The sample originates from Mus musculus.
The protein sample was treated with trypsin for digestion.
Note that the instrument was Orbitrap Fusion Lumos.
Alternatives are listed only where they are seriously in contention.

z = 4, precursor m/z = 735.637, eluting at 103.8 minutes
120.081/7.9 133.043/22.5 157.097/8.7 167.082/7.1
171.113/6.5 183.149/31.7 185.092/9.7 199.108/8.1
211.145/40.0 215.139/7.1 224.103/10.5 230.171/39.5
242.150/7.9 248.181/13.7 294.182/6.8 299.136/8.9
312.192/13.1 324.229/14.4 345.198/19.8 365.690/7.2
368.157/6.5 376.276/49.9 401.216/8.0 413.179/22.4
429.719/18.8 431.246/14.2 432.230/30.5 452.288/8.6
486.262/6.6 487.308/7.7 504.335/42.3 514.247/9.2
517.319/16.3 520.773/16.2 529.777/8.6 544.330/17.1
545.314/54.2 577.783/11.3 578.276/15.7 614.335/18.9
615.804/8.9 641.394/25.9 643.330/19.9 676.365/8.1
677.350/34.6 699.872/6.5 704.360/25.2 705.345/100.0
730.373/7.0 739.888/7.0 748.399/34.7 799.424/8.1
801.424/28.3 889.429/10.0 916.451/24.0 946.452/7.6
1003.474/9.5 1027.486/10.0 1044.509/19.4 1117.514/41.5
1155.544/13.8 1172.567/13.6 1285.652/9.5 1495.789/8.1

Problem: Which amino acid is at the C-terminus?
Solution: Lysine, written K.

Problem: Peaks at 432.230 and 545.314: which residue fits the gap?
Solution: They sit 113.084 apart, and that matches leucine or isoleucine (L/I) (residue mass 113.084).

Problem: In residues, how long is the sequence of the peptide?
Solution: Length: 22 residues.

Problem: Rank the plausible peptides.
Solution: {"(tmt)-N(deam)SLC(cam)PSGGNILTPLLQQDC(cam)HQK(tmt)": 0.99}

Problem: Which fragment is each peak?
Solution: 133.043 [immonium C(cam)] | 157.097 [internal-PS-CO] | 167.082 [internal-PS-H2O] | 171.113 [internal-TP-CO] | 183.149 [internal-PL-CO] | 185.092 [internal-PS] | 199.108 [internal-TP] | 211.145 [internal-PL] | 215.139 [internal-LT] | 230.171 [intact tag] | 242.150 [internal-LQ] | 294.182 [internal-LTP-H2O] | 299.136 [internal-PSGG] | 312.192 [internal-LTP] | 324.229 [internal-PLL] | 345.198 [b1] | 376.276 [y1] | 401.216 [y4++] | 413.179 [internal-PSGGN] | 432.230 [b2] | 452.288 [internal-PLLQ] | 487.308 [y2-NH3] | 504.335 [y2] | 514.247 [y6-NH3++] | 517.319 [a3] | 545.314 [b3] | 577.783 [y7-H2O++] | 578.276 [y7-NH3++] | 641.394 [y3] | 643.330 [y8++] | 677.350 [a4] | 699.872 [y9++] | 705.345 [b4] | 739.888 [y10-NH3++] | 748.399 [y10++] | 801.424 [y4] | 889.429 [b6] | 916.451 [y5] | 946.452 [b7] | 1003.474 [b8] | 1027.486 [y6-NH3] | 1044.509 [y6] | 1117.514 [b9] | 1155.544 [y7-NH3] | 1172.567 [y7] | 1285.652 [y8] | 1495.789 [y10]

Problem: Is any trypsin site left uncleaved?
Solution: No missed sites.

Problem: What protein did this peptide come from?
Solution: CD81 antigen (Cd81, P35762), residues 172 to 193.

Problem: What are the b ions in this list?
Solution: b1, b2, b3, b4, b6, b7, b8 and b9.